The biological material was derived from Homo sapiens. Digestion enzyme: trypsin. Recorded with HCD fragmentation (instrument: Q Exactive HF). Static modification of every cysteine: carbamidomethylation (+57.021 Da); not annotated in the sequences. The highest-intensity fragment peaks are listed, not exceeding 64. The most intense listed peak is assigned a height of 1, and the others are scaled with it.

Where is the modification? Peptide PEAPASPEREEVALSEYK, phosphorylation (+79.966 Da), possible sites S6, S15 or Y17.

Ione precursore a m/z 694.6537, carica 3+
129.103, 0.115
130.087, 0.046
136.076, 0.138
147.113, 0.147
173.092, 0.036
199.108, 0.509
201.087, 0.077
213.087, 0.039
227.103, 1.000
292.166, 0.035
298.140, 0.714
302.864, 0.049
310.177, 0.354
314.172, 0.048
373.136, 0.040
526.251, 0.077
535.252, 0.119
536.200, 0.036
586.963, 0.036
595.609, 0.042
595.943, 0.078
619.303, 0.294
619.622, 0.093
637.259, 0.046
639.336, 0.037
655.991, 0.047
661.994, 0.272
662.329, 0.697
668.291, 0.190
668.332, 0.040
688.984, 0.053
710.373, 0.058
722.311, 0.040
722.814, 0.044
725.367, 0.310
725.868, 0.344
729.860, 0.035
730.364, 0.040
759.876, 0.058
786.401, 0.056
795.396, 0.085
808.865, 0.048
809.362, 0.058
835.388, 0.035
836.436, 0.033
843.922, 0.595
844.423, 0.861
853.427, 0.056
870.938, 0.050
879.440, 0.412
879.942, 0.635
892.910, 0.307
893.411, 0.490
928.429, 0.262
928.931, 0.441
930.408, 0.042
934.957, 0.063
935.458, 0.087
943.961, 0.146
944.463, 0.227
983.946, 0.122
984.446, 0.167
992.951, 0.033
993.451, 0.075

The modification is assigned to S6: PEAPAS(ph)PEREEVALSEYK. y4 at 526.251, y6 at 710.373 and y12²⁺ at 725.367: consistent with S6, not with S15. A modification at S6 accounts for y2 at 310.177, y4 at 526.251 and y12²⁺ at 725.367, whereas one at Y17 does not.

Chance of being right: 0.99
Peak annotations: 227.103 (b2), 844.423 (y15-H3PO4²⁺ M+1), 298.140 (b3), 879.942 (y16-H3PO4²⁺ M+1), 843.922 (y15-H3PO4²⁺), 199.108 (a2), 893.411 (y15²⁺ M+1), 928.931 (y16²⁺ M+1), 879.440 (y16-H3PO4²⁺), 310.177 (y2), 725.868 (y12²⁺ M+1), 725.367 (y12²⁺), 892.910 (y15²⁺), 661.994 (precursor-H3PO4³⁺), 928.429 (y16²⁺), 944.463 (y17-H3PO4²⁺ M+1), 984.446 (y17-NH3²⁺), 147.113 (y1), 943.961 (y17-H3PO4²⁺), 136.076 (Imm-Y), 983.946 (y17-H2O²⁺), 535.252 (b6-H3PO4), 129.103 (y1-H2O), 795.396 (y14-H3PO4²⁺), 595.943 (y15³⁺ M+1), 201.087 (int. EA), 526.251 (y4), 993.451 (y17²⁺ M+1), 809.362 (y13²⁺ M+1), 759.876 (y13-H3PO4²⁺), 710.373 (y6), 688.984 (precursor-NH3³⁺), 808.865 (y13²⁺), 637.259 (b11²⁺), 130.087 (y1-NH3), 722.814 (b13²⁺ M+1), 595.609 (y15³⁺), 722.311 (b13²⁺), 668.332 (y11-NH3²⁺), 730.364 (b14-H3PO4²⁺ M+1), 639.336 (y5), 173.092 (int. EA-CO), 729.860 (b14-H3PO4²⁺), 292.166 (y2-H2O), 992.951 (y17²⁺)